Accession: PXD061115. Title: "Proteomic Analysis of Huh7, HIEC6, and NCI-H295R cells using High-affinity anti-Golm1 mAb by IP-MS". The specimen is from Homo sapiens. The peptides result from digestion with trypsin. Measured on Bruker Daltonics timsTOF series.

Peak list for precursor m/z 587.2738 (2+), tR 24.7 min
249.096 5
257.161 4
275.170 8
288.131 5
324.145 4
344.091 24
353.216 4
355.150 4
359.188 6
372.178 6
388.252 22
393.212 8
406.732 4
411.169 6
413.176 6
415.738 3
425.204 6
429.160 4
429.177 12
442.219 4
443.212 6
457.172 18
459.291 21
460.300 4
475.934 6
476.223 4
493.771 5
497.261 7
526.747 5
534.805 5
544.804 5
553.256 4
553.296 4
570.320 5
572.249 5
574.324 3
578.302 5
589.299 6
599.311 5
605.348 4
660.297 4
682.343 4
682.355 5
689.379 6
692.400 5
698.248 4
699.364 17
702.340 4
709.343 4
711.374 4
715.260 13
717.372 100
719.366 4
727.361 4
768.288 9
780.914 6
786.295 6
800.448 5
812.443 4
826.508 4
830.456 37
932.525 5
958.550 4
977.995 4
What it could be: {"C[Pyro-carbamidomethyl]AELEEALQK": "70%"}
Ion assignments: 257.161 is y2-H2O, 275.170 is y2, 344.091 is b3, 359.188 is y6++, 372.178 is int. ELE, 388.252 is y3, 406.732 is y7-H2O++, 415.738 is y7++, 429.177 is a4, 443.212 is int. AELE, 457.172 is b4, 459.291 is y4, 570.320 is y5-H2O, 699.364 is y6-H2O, 715.260 is b6, 717.372 is y6, 768.288 is b7-H2O, 786.295 is b7, 812.443 is y7-H2O, 830.456 is y7